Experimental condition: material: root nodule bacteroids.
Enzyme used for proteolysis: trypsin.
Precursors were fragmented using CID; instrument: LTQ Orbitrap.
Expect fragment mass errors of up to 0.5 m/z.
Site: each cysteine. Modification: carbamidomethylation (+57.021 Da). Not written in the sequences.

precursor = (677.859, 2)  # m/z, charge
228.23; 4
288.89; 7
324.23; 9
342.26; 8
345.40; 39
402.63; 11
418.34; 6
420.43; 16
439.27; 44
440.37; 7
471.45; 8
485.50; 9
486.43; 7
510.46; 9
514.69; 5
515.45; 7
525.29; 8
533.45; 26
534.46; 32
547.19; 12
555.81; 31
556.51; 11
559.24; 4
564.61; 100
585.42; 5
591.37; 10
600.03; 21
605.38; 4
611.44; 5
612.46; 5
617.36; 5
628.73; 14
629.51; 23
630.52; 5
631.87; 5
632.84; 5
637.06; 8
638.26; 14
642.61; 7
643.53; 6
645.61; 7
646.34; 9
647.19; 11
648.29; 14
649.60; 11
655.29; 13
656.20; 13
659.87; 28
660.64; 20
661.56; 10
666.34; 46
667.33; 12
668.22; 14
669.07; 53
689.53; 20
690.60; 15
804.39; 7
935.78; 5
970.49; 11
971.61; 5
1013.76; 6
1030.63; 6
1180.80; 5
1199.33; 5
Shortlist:
- VGAPPEDIRGTSR [99%]
Modifications: none
Formula: C56H95N19O20
Monoisotopic mass: 1353.7001 Da
Share of listed intensity explained: 43%
Bond coverage: 7 of 12
Precursor neutral mass: 1353.703 Da
Residues whose order the peaks leave open: P5-E6, I8-R9, G10-R13
Matched peaks: b3 (228.23) | y6^2 (345.40) | y4 (420.43) | b6-18 (533.45) | y5-17 (559.24) | y10^2 (564.61) | y11^2 (600.03) | y12^2 (628.73) | b7-18 (648.29) | b7 (666.34) | b7 isotope (667.33) | p-18^2 (669.07) | y6 (689.53) | y7 (804.39) | b9 (935.78) | y9 (1030.63)